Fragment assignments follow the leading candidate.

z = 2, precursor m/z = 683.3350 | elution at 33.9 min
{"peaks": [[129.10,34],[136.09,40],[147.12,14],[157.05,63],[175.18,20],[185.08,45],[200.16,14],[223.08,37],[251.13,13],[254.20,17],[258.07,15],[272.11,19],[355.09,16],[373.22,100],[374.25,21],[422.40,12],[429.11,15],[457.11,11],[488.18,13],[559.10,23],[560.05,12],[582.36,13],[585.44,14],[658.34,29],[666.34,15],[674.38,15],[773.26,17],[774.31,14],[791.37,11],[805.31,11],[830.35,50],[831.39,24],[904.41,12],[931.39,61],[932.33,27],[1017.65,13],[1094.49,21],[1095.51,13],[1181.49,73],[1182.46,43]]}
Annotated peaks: 175.18 is y1 +R, 373.22 is y3 +PT, 488.18 is y4 +D, 559.10 is y5 +A, 658.34 is y6 +V, 773.26 is y7 +D, 830.35 is y8 +G, 931.39 is y9 +T, 1094.49 is y10 +Y, 1181.49 is y11 +S, 185.08 is b2 +AI, 272.11 is b3 +S, 258.07 is y2-H2O, 355.09 is y3-H2O, 582.36 is y11-H2O^2, 254.20 is b3-H2O, 157.05 is a2, 674.38 is parent-H2O^2, 136.09 is immonium Y, 374.25 is y3 iso1, 831.39 is y8 iso1, 932.33 is y9 iso1, 1095.51 is y10 iso1, 1182.46 is y11 iso1
Candidate: AISYTGDVADPTR
Probability correct: 99%
Other contenders: none
PTMs: none; Chemical formula: C58H92N16O22; Mass error: -1.3 ppm; Backbone bonds with an ion: 10 of 12; Observed mass: 1364.655 Da; Residues the ladder does not order: A1-I2, P11-T12

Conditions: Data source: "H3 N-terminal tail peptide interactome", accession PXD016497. The origin of the sample is Xenopus laevis. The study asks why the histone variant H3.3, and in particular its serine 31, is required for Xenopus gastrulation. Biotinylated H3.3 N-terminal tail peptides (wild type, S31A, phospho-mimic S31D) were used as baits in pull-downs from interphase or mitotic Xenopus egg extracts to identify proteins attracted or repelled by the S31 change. Recorded for this sample: material: egg extract; extract: biotinylated H3.3 N-terminal tail peptide pull-down, streptavidin beads. The sample was digested using trypsin. The mass spectrometer used was Orbitrap Fusion, with HCD as the fragmentation method. Low-resolution MS/MS; allow 0.5 m/z on fragment masses.